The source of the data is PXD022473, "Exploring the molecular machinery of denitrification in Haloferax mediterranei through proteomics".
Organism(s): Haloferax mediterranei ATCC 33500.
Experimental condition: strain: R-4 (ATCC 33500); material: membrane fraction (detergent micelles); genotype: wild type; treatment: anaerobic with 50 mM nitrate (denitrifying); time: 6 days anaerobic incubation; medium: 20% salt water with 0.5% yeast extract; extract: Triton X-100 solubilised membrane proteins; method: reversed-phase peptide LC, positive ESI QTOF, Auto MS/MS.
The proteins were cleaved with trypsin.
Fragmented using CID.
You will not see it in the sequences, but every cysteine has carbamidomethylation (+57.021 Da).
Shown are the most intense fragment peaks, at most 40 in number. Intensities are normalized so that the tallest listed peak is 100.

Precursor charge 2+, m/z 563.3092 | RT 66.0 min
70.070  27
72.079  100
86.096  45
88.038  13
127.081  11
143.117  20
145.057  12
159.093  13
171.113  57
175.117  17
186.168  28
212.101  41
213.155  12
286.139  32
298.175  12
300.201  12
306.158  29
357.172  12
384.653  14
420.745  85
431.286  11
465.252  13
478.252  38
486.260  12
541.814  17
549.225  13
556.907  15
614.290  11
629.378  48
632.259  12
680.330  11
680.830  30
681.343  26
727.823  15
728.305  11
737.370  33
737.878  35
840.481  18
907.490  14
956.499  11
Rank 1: GLDPNPLLMR
Match probability: 99%
Close rivals: none in contention
Formula: C49H84N14O14S
Calculated monoisotopic mass: 1124.6012 Da
Precursor error: +2.3 ppm
Bond coverage: 5 of 9
Observed mass: 1124.604 Da
Residues whose order the peaks leave open: G1-L2, P4-N5, P6-L8
Annotated peaks:
86.096  imm. L/I
88.038  imm. D
143.117  a2
171.113  b2
175.117  y1
286.139  b3
306.158  y2
420.745  y7^2+
478.252  y8^2+
629.378  y5
840.481  y7